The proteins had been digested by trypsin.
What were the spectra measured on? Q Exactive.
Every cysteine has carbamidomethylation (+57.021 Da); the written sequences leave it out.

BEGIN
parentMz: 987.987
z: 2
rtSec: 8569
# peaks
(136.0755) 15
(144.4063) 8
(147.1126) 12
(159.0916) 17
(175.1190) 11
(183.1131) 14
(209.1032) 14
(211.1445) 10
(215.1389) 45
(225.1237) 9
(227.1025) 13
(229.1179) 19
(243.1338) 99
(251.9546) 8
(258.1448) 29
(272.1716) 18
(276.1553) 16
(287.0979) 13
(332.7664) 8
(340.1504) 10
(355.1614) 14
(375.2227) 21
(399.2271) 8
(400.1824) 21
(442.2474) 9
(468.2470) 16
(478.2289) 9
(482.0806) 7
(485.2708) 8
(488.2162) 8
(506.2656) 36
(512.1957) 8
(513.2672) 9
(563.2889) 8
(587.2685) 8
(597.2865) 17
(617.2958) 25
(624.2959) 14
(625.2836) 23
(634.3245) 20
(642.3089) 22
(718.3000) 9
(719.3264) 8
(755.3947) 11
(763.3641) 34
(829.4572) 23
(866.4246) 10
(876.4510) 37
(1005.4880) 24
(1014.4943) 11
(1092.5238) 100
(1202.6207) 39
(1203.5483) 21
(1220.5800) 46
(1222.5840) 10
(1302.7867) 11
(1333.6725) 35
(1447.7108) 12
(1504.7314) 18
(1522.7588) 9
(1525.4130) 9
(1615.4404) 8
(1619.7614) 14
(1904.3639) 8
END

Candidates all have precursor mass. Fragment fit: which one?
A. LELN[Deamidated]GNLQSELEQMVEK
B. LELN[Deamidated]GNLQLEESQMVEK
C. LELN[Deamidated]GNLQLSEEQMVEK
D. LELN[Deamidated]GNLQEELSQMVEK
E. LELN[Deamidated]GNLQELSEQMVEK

LELN[Deamidated]GNLQSELEQMVEK (A). Tally of matched b and y ions: 17 for A, 14 for B, 15 for C, 14 for D and 15 for E.

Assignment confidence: 99%
Interpreted peaks: y1+ +K at 147.1126, y2+ +E at 276.1553, y3+ +V at 375.2227, y4+ +M at 506.2656, y5+ +Q at 634.3245, y6+ +E at 763.3641, y7+ +L at 876.4510, y8+ +E at 1005.4880, y9+ +S at 1092.5238, y10+ +Q at 1220.5800, y11+ +L at 1333.6725, y12+ +N at 1447.7108, y13+ +G at 1504.7314, y14+ +N[Deamidated] at 1619.7614, b2+ +LE at 243.1338, b6+ at 642.3089, b7+ +L at 755.3947, y2-H2O+ at 258.1448, y5-NH3+ at 617.2958, y10-NH3+ at 1203.5483, b2-H2O+ at 225.1237, b6-H2O+ at 624.2959, b6-NH3+ at 625.2836, b8-NH3+ at 866.4246, a2+ at 215.1389, internal LN[Deamidated] at 229.1179, internal N[Deamidated]GN at 287.0979, internal LN[Deamidated]GN at 400.1824, internal EQMV at 488.2162